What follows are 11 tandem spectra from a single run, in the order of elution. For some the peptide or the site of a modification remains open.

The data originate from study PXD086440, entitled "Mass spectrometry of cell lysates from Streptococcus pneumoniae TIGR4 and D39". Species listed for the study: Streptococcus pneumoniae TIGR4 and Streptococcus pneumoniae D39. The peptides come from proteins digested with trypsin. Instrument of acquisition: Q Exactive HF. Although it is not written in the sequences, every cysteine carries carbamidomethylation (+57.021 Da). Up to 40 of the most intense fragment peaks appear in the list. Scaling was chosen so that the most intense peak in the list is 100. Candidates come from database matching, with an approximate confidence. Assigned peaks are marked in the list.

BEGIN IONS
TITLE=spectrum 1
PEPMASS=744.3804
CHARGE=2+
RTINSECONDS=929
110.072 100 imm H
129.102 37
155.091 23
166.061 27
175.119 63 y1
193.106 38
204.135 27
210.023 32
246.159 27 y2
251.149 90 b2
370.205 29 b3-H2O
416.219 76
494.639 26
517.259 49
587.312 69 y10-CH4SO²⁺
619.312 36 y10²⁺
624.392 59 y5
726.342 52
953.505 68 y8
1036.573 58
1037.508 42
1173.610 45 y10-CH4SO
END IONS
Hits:
1. LHHM[+15.9949]VDDKLHAR | fairly high, 90%
Mods: oxidation on M4
Bonds covered: 5 of 11
From protein: DNA-directed RNA polymerase subunit beta (rpoB, Q04IK6)
Position in protein: 1036-1047

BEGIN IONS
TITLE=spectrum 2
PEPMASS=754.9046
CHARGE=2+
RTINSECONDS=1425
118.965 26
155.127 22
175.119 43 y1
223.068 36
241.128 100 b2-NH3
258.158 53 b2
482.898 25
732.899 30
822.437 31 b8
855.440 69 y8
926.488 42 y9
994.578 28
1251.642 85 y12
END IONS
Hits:
1. TRPVEAPAPGVMQR | fairly high, 90%
Mods: none
Bonds covered: 5 of 13
From protein: ATP synthase subunit alpha (atpA, Q04HT7)
Position in protein: 126-139

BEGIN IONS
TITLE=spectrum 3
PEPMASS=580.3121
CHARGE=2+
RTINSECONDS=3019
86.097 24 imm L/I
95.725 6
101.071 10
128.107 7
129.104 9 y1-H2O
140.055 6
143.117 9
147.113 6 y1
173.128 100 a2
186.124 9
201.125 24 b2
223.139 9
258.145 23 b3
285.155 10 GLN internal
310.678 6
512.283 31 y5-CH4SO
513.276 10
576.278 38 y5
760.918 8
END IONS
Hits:
1. TVGLNVPNM[+15.9949]AK | fairly high, 90%
Mods: oxidation on M9
Bonds covered: 4 of 10
From protein: Phosphopentomutase (deoB, Q04L81)
Position in protein: 45-55

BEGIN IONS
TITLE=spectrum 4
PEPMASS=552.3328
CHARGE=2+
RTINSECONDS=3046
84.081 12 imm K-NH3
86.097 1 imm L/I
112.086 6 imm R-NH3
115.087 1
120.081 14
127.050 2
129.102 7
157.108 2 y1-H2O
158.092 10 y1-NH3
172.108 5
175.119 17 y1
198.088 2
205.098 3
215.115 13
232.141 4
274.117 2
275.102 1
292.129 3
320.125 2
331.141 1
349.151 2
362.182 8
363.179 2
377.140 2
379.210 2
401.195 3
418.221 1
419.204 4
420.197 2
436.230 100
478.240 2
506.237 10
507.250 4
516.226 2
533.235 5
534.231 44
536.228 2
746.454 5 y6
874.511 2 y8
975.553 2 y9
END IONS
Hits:
1. KTGAPVLVYR | fairly high, 90%
Mods: none
Bonds covered: 4 of 9
From protein: Capsular polysaccharide biosynthesis protein Cps4K (cps4K, A0A0H2UNG2)
Position in protein: 138-147

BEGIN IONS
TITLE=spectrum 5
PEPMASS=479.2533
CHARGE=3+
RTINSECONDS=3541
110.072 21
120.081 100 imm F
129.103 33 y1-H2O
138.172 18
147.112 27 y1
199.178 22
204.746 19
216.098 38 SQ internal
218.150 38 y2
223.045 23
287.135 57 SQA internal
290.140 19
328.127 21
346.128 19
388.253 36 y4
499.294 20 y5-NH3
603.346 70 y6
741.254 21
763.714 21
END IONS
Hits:
1. VQDETFISQAVAK | fairly high, 90%
Mods: none
Bonds covered: 4 of 12
From protein: Endolytic murein transglycosylase (mltG, A0A0H2ZLQ1)
Position in protein: 338-350

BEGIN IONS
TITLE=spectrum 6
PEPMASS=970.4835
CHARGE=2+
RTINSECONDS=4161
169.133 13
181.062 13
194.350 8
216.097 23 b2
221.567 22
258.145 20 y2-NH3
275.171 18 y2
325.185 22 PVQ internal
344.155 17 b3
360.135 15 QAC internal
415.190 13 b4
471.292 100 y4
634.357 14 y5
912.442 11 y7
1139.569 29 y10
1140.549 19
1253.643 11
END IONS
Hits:
1. SQQACLIGVADYYPVQK | low, 60%
2. SQQACIIGVADYYPVQK | very low, 35%
These differ only by I and L, which have the same mass.

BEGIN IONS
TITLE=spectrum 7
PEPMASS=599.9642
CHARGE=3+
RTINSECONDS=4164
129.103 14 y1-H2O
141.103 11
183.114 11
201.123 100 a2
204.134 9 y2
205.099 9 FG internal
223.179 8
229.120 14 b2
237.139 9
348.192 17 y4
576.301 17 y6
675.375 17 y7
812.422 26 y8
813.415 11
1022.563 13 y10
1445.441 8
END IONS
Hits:
1. DLFGNDNPIHVEVGSGK | fairly high, 90%
Mods: none
Bonds covered: 7 of 16
From protein: tRNA (guanine-N(7)-)-methyltransferase (trmB, Q04LW5)
Position in protein: 33-49

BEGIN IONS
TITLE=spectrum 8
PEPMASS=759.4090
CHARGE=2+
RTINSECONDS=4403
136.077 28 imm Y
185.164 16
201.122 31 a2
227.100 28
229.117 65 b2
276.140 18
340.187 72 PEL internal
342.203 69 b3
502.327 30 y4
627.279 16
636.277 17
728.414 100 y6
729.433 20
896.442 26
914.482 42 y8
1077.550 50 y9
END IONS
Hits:
1. LDIVYGEPELLEK | high, 99%
Mods: none
Bonds covered: 6 of 12
From protein: HPr kinase/phosphorylase (hprK, Q04JT7)
Position in protein: 14-26

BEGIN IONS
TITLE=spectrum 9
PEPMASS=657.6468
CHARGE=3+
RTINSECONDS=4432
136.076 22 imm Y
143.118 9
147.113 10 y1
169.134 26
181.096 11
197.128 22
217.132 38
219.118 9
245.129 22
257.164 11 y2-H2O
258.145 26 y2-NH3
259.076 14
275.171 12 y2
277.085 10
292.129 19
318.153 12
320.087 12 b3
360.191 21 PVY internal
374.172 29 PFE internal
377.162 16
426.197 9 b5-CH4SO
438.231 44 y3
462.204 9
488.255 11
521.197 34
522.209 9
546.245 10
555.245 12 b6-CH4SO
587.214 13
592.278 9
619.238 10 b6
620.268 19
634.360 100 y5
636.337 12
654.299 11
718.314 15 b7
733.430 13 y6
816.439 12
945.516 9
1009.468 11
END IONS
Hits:
1. GDM[+15.9949]GIEVPFEM[+15.9949]VPVYQK | high, 99%
Mods: oxidation on M3 and oxidation on M11
Bonds covered: 8 of 16
From protein: Pyruvate kinase (pyk, A0A0H2ZQE0)
Position in protein: 273-289

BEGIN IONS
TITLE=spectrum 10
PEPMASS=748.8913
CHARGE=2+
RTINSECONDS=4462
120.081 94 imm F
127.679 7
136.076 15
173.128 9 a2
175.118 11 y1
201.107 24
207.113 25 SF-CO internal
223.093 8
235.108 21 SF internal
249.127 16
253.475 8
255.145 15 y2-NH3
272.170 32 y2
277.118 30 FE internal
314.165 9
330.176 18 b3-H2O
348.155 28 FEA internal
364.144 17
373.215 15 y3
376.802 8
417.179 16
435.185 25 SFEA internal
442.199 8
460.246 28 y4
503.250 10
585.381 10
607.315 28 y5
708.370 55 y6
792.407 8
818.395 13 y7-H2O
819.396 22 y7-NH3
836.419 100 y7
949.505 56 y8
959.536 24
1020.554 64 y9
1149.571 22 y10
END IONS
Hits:
1. LSFEAIQTFSTPR | high, 99%
Mods: none
Bonds covered: 10 of 12
From protein: Glycine--tRNA ligase beta subunit (glyS, Q04JM8)
Position in protein: 39-51

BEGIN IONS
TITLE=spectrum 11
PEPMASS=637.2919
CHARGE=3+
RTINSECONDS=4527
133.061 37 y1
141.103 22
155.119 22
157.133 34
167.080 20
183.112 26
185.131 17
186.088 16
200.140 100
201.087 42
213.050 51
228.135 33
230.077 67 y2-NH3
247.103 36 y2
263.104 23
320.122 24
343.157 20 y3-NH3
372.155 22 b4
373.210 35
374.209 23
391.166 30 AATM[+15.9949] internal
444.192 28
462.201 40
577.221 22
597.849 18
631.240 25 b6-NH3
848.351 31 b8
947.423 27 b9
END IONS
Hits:
1. AANDFEAEVAATM[+15.9949]AAALNN | fairly high, 90%
Mods: oxidation on M13
Bonds covered: 5 of 18
From protein: Elongation factor Ts (tsf, Q04HW4)
Position in protein: 328-346